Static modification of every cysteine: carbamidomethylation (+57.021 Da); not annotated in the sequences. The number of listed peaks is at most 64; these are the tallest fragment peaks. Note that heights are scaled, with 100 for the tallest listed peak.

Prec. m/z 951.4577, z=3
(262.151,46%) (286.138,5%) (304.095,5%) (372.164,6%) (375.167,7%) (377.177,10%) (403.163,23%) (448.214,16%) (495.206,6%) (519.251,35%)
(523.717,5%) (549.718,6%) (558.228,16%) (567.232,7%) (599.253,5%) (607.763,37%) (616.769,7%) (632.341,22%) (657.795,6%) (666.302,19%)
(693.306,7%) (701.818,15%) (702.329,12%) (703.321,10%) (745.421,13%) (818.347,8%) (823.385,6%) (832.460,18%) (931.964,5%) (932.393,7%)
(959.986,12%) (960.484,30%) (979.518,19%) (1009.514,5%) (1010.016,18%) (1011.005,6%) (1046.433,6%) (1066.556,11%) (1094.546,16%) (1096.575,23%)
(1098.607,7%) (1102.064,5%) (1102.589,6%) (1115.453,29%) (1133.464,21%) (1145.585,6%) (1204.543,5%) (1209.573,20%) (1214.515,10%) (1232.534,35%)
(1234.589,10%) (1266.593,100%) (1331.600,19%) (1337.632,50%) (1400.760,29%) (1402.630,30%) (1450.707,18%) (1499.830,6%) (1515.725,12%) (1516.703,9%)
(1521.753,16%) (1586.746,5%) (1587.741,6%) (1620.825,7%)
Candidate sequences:
  HFSPYADNGGSVVALAGDDFSLIAADSR [0.99]
Chemical formula: C125H186N34O43; Theoretical neutral mass: 2851.3413 Da; Precursor mass error: +3.5 ppm; Share of listed intensity explained: 74%; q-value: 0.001; Source protein: Proteasome subunit beta type-1 (100121041, A0A7M7GFD8); Observed mass: 2851.351 Da; Termini: one end was not made by the enzyme
Peaks accounted for: 262.151 y2, 372.164 b3, 377.177 y3, 448.214 y4, 495.206 b9++, 519.251 y5, 523.717 b10++, 558.228 b11-H2O++, 567.232 b11++, 607.763 b12-H2O++, 616.769 b12++, 632.341 y6, 657.795 b13-NH3++, 666.302 b13++, 693.306 b14-NH3++, 701.818 b14++, 703.321 b6, 745.421 y7, 818.347 b7, 832.460 y8, 932.393 b8, 979.518 y9, 1046.433 b10, 1094.546 y10, 1115.453 b11-H2O, 1133.464 b11, 1204.543 a12, 1209.573 y11, 1214.515 b12-H2O, 1232.534 b12, 1266.593 y12, 1331.600 b13, 1337.632 y13, 1402.630 b14, 1450.707 y14, 1515.725 b15, 1521.753 y15, 1586.746 b16, 1587.741 b16 M+1, 1620.825 y16

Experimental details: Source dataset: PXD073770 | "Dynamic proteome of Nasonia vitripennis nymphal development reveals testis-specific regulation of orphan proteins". The sample is from Nasonia vitripennis. Proteolysis was carried out with trypsin. Measurements were performed with Q Exactive HF as the instrument.